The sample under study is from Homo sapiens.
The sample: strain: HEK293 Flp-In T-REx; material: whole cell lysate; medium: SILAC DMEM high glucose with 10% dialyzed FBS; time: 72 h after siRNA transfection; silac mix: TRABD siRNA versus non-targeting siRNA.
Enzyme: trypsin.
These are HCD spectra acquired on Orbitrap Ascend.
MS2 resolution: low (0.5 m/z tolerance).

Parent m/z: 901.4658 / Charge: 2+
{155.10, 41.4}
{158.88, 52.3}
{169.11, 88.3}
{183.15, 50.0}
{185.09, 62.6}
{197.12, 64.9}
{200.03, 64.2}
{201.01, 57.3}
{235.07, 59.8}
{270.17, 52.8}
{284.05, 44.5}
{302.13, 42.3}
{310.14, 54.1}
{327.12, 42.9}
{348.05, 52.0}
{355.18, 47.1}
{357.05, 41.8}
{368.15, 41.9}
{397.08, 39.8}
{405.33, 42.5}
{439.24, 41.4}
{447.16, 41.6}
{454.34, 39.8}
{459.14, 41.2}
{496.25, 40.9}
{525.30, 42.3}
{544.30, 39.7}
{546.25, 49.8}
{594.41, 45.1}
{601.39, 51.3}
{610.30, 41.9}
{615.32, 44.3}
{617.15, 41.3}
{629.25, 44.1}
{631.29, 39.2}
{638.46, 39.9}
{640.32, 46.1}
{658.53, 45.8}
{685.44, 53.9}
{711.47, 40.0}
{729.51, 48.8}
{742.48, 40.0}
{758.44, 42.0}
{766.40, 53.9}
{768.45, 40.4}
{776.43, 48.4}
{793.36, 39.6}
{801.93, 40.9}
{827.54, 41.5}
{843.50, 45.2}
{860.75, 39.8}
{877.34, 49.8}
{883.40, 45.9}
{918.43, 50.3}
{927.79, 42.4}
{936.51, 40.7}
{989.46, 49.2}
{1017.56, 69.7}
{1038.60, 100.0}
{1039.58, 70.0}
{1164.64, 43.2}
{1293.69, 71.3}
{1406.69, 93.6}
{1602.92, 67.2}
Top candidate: AQPVIEFVC[Carbamidomethyl]EVLDFK[Label:13C(6)15N(2)]
Certainty: 0.99
Modifications: carbamidomethylation on C9 and a heavy SILAC label on K15; Chemical formula: C77[13C]6H128N16[15N]2O24S; Calculated mass: 1800.9212 Da; Precursor mass error: -2.3 ppm; Explained intensity: 22%; Bonds covered: 10 of 14; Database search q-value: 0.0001; Protein: Protein argonaute-2 (AGO2, Q9UKV8)
Matched peaks: y1 at 155.10, b2 at 200.03, y2 at 302.13, y5 at 629.25, b6 at 638.46, y6 at 758.44, y13²⁺ at 801.93, y7 at 918.43, y8 at 1017.56, y9 at 1164.64, y10 at 1293.69, y11 at 1406.69, y13 at 1602.92